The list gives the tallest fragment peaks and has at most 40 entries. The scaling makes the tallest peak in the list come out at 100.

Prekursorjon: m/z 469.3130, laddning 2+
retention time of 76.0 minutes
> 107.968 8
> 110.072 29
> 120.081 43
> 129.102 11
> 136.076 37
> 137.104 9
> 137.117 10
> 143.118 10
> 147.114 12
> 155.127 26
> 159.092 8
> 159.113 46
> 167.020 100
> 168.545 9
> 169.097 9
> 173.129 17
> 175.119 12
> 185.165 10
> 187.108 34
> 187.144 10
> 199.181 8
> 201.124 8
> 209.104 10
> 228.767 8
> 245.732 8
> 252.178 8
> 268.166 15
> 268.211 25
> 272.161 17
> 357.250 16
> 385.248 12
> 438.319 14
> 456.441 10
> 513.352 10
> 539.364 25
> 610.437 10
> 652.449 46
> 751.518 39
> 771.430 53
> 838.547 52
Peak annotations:
y1: 155.127
y2: 268.211
y4: 438.319
y5: 539.364
y6: 652.449
y7: 751.518
y8: 838.547
b2: 187.108
y1-H2O: 137.117
b2-H2O: 169.097
b3-H2O: 268.166
a2: 159.113
internal-LTG: 272.161
internal-LTGI: 385.248
Candidate: VSVLTGIIK[+8.0142]
Confidence: 99%
Competing matches: -
Error: +1.6 ppm; Backbone bonds with an ion: 7 of 8; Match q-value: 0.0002; Species: Homo sapiens; Observed mass: 936.611 Da

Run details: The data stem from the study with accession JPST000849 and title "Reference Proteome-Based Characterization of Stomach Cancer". Source species: Homo sapiens. Recorded for this sample: strain: SNU-1; material: cells; health: stomach cancer; fraction: fraction 7. Digest: trypsin. How were the spectra acquired? On Q Exactive, using HCD.